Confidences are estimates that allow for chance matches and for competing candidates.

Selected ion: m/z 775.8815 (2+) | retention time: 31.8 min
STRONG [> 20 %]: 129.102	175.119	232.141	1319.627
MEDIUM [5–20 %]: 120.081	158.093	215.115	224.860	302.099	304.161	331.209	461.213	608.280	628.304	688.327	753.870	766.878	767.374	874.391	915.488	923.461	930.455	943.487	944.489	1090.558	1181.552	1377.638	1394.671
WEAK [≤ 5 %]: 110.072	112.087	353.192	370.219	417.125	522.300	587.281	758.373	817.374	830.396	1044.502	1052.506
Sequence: [+57.0215]-VGREETTIFGGDGR - leaning, 70%
Labelled peaks: {"232.141": "y2", "1319.627": "b12", "129.102": "a1", "175.119": "y1", "767.374": "parent-NH3 2+", "923.461": "y9", "1181.552": "y11", "158.093": "y1-NH3", "608.280": "y6", "461.213": "y5", "215.115": "y2-NH3", "766.878": "parent-H2O 2+", "1377.638": "y13-NH3", "915.488": "a8", "944.489": "b8 iso1", "628.304": "b5", "1090.558": "b9", "943.487": "b8", "1394.671": "y13", "120.081": "immonium F", "112.087": "immonium R-NH3", "370.219": "b3", "1052.506": "y10", "830.396": "b7", "353.192": "b3-NH3"}

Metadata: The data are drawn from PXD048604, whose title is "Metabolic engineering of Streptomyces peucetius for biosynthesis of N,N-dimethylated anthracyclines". In terms of species, the sample is from Streptomyces peucetius subsp. caesius. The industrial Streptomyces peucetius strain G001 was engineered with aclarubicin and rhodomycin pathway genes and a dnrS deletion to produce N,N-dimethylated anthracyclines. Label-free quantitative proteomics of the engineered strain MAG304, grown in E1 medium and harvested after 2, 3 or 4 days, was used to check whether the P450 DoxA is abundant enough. Digestion of the proteins employed trypsin. How were the spectra acquired? On Q Exactive HF, using HCD.